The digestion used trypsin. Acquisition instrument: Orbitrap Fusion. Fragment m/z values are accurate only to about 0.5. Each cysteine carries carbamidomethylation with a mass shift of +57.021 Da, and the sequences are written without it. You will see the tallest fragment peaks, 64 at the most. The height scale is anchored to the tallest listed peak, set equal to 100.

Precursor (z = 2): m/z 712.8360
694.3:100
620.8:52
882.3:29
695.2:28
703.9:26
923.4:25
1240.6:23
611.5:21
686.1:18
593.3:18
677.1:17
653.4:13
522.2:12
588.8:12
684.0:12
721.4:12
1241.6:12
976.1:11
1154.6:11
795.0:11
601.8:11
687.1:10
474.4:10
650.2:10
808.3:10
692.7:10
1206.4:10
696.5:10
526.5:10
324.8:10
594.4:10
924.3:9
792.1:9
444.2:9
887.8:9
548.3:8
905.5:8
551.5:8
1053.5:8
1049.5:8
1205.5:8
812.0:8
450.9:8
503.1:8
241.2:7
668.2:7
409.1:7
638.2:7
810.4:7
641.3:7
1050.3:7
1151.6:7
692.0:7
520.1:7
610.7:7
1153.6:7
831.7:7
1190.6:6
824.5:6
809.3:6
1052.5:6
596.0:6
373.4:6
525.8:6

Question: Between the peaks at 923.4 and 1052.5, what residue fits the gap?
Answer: A difference of 129.1 is observed; it matches glutamate (E), residue mass 129.0.

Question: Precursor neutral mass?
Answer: From (m/z − 1.00728) × 2 we get 1423.657 Da.

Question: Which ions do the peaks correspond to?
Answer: 620.8 [y11²⁺], 703.9 [parent-H2O²⁺], 923.4 [y8], 1240.6 [y11], 686.1 [b7-H2O], 593.3 [y5], 522.2 [y4], 721.4 [y6], 1241.6 [y11 13C], 687.1 [b7-H2O 13C], 808.3 [y7], 924.3 [y8 13C], 1153.6 [y10], 809.3 [y7 13C], 1052.5 [y9], 373.4 [b4]

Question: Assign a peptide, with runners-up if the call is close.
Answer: AISTEDSQAFAER (0.99)

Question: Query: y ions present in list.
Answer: y4, y5, y6, y7, y8, y9, y10 and y11.

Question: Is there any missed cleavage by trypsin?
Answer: No missed cleavages.

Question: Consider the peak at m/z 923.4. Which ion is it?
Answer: mz=923.4; ion=y8; description=the last 8 residues (DSQAFAER), charge 1+